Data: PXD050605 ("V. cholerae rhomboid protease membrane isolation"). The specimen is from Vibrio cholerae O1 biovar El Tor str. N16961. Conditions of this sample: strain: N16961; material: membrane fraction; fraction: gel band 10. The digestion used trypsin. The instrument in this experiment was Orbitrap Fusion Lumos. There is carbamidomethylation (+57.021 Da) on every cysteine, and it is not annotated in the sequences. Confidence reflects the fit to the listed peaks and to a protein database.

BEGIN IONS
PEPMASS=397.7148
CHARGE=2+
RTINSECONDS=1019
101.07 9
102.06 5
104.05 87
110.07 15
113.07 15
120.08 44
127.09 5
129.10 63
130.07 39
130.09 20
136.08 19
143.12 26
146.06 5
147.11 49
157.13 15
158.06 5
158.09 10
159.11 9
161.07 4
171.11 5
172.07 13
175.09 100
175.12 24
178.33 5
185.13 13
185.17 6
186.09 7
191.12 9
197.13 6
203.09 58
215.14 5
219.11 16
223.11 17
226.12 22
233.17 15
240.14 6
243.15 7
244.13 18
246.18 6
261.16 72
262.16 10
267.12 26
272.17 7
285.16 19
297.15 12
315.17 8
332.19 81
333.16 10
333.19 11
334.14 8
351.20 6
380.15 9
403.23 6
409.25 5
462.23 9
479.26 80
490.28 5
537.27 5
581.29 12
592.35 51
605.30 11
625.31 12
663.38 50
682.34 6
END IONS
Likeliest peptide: MAIFANK, confident, 99%
Formula: C36H59N9O9S; Theoretical neutral mass: 793.4156 Da; Precursor mass error: -0.8 ppm; Explained intensity: 67%; Backbone bonds with an ion: 6 of 6; Order not shown by the fragments: none
Peaks accounted for:
y1 147.11
y2 261.16
y3 332.19
y4 479.26
y4²⁺ 240.14
y5 592.35
y6 663.38
b2 203.09
y1-H2O 129.10
y1-NH3 130.09
y2-H2O 243.15
y2-NH3 244.13
y3-NH3 315.17
y4-NH3 462.23
a2 175.09
internal AI-CO 157.13
internal AN-CO 158.09
internal AI 185.13
internal AN 186.09
internal FA-CO 191.12
internal FA 219.11
internal FAN 333.16
internal AIFA 403.23
immonium M 104.05
immonium F 120.08